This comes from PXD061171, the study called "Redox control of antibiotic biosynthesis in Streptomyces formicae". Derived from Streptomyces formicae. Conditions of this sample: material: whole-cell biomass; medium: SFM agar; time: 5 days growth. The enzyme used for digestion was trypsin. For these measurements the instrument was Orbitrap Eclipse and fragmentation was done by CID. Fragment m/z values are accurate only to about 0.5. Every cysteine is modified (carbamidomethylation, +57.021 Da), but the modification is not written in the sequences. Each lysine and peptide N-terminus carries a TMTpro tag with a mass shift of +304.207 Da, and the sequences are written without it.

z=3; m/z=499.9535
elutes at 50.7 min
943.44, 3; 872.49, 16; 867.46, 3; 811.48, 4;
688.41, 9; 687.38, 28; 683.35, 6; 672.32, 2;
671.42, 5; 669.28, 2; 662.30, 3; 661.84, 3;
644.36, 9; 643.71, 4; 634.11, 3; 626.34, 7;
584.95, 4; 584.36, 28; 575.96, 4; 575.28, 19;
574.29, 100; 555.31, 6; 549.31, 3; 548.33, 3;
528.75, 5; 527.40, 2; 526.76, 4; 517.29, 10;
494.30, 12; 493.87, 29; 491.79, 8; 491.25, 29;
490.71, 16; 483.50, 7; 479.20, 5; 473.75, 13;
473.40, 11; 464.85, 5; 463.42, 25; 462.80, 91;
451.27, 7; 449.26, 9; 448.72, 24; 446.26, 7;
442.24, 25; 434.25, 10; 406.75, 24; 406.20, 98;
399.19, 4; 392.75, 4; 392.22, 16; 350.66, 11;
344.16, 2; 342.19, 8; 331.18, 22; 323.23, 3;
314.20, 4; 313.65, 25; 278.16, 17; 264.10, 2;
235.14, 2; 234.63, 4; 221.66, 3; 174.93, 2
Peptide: HLAGQIGADVGR
P(correct): 0.99
PTMs: only the fixed ones; Elemental formula: C58[13C]7H109N19[15N]2O19; Precursor mass error: +0.2 ppm; Cleavages seen: 9 of 11; Organism: Streptomyces formicae; Measured neutral mass: 1496.839 Da; Order taken from the database: V10-R12
What each peak is: y3 at 331.18 | y4 at 446.26 | y5 at 517.29 | y6 at 574.29 | y7 at 687.38 | y7^2 at 344.16 | y9 at 872.49 | y10 at 943.44 | y11^2 at 528.75 | b1 at 442.24 | b1^2 at 221.66 | b2 at 555.31 | b2^2 at 278.16 | b3 at 626.34 | b3^2 at 313.65 | b4 at 683.35 | b4^2 at 342.19 | b5 at 811.48 | b5^2 at 406.20 | b6^2 at 462.80 | b7^2 at 491.25 | b9^2 at 584.36 | a2 at 527.40 | precursor-18^3 at 494.30 | y6+i at 575.28 | y7+i at 688.41